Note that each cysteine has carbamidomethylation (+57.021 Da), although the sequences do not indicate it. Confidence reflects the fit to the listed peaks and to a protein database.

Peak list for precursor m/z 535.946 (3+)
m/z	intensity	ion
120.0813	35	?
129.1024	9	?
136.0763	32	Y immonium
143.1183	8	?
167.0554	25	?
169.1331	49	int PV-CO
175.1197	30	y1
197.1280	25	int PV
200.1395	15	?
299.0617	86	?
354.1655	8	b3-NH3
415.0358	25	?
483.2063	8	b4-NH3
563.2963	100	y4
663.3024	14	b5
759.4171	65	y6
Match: QEIEYLAPVPYQR
Match confidence: probable, 90%
Mods: none | Matched intensity: 62% | Cleavages seen: 4 of 12 | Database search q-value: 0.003 | Order not fixed by the main ion series: Q1-Y5, L6-A7, P8-V9, P10-Q12

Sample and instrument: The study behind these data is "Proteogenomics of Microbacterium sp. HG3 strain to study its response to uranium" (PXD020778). Taxon: Microbacterium sp. Conditions of this sample: strain: HG3. The peptides come from proteins digested with trypsin. Instrument | Q Exactive HF.